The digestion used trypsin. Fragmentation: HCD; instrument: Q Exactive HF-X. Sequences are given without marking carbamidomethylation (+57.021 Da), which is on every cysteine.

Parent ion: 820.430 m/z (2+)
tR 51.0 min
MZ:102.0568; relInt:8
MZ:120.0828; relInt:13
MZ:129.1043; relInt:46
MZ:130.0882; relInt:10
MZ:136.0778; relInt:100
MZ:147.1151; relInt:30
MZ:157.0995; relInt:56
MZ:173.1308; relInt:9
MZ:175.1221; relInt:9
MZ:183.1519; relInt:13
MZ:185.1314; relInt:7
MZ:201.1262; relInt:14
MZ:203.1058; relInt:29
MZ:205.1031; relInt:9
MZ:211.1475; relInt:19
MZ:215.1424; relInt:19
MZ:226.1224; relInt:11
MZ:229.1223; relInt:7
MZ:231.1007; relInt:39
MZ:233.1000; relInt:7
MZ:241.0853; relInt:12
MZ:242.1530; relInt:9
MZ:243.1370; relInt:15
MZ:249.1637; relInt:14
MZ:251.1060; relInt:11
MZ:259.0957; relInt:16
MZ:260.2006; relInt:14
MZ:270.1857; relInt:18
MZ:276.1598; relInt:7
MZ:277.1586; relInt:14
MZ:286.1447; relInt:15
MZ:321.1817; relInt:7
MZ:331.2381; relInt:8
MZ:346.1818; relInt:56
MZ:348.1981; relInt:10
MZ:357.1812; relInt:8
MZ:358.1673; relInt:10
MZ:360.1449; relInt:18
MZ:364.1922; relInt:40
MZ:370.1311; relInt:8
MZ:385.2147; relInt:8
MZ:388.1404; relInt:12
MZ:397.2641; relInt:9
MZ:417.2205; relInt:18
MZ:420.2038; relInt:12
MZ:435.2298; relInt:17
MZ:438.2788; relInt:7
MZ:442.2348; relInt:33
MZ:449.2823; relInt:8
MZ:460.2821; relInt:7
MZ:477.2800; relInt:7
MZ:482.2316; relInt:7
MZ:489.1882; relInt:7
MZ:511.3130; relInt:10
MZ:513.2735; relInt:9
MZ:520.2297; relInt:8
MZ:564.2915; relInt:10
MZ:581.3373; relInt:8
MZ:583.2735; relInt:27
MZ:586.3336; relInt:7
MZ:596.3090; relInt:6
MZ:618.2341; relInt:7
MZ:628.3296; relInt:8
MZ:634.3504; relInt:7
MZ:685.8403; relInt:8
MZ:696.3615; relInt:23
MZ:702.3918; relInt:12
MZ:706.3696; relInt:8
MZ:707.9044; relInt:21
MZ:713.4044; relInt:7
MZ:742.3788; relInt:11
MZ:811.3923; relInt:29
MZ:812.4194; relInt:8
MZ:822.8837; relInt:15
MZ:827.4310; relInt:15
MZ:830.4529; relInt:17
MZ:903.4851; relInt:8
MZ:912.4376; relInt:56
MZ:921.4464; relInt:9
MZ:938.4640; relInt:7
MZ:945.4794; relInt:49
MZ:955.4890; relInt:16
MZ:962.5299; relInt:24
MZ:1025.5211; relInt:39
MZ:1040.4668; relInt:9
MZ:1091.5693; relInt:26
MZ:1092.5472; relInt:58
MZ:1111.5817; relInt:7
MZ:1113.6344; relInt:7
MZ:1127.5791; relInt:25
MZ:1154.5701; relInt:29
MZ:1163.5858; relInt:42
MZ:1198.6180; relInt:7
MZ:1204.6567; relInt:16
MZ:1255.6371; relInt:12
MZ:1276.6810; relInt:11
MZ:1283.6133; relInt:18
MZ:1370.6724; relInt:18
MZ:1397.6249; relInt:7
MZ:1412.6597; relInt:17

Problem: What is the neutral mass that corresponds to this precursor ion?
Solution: First m/z − 1.00728, then × 2: 1638.845 Da.

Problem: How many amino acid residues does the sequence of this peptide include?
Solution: Residues: 15.

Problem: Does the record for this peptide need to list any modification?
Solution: Yes - carbamylation on the N-terminus.

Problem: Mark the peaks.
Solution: 147.1151 (y1 +K), 260.2006 (y2 +I), 397.2641 (y3 +H), 511.3130 (y4 +N), 827.4310 (y7 +NAM), 955.4890 (y8 +Q), 1127.5791 (y10 +TA), 564.2915 (y10^2), 1198.6180 (y11 +A), 1255.6371 (y12 +G), 628.3296 (y12^2), 1370.6724 (y13 +D), 685.8403 (y13^2), 742.3788 (y14^2 +I), 157.0995 (b1 +(+43.01)-I), 270.1857 (b2 +I), 385.2147 (b3 +D), 442.2348 (b4 +G), 513.2735 (b5 +A), 130.0882 (y1-17), 696.3615 (y6-17), 938.4640 (y8-17), 596.3090 (b6-18), 129.1043 (a1), 286.1447 (internal IDG), 357.1812 (internal IDGA)

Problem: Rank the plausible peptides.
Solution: (+43.01)-IIDGATAQNAMNHIK [high]